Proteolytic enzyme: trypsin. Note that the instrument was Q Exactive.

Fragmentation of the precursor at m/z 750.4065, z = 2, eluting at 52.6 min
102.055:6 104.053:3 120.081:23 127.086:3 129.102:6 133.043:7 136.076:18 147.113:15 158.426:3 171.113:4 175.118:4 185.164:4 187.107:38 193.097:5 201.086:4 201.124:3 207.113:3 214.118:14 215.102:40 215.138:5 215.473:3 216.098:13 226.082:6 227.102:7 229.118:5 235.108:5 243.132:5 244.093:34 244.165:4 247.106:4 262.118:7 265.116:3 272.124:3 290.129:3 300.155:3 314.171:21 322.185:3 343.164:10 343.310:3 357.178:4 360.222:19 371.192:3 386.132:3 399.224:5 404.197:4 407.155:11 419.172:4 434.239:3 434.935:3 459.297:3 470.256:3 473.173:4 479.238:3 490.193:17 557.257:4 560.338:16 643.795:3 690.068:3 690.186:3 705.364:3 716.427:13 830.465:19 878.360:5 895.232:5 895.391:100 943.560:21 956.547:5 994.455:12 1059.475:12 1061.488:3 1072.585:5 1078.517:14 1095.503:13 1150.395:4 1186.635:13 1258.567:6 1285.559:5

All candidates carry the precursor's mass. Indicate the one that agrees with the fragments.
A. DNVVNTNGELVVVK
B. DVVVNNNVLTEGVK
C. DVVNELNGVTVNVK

C
Ion types: b and y; matched: 2 for A, 4 for B and 12 for C.

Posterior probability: 0.99
Fragment annotation: 215.102 b2+, 187.107 a2+, 943.560 y9+, 314.171 b3+, 360.222 y3+, 830.465 y8+, 560.338 y5+, 147.113 y1+, 1186.635 y11+, 716.427 y7+, 129.102 y1-H2O+, 102.055 immonium E, 1072.585 y10+, 357.178 NEL internal, 557.257 b5+, 459.297 y4+
Probably co-isolated: NEYTVPFVC[+57.0215]GC[+57.0215]R/2 at m/z 751.33, with 175.118 y1+, 244.093 b2+, 407.155 b3+, 895.391 y7+, 994.455 y8+, 1095.503 y9+, 1258.567 y10+